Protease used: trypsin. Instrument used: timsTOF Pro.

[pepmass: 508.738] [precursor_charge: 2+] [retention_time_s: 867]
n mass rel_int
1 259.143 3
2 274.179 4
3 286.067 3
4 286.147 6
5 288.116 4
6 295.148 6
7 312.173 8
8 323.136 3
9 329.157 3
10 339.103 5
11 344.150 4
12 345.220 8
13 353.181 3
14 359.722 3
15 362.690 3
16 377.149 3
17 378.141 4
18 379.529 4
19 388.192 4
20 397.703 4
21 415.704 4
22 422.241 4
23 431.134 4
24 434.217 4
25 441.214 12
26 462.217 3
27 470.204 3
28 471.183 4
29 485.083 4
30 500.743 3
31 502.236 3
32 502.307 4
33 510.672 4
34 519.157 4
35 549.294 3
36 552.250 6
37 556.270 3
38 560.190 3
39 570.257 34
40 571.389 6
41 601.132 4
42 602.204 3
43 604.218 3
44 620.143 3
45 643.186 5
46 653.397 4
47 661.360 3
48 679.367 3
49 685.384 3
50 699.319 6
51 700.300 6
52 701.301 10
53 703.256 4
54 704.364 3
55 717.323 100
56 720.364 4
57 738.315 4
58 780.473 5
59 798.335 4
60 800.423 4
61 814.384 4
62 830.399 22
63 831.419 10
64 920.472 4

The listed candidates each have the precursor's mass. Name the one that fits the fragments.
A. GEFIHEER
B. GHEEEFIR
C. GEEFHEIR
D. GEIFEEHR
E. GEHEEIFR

D. How many b and y ions does each candidate match? 3 for A, 0 for B, 2 for C, 6 for D and 2 for E.

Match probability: 99%
Identified fragments: 717.323 = y5, 570.257 = y4, 830.399 = y6, 441.214 = y3, 312.173 = y2, 699.319 = y5-H2O, 552.250 = y4-H2O, 295.148 = y2-NH3, 700.300 = y5-NH3, 415.704 = y6^2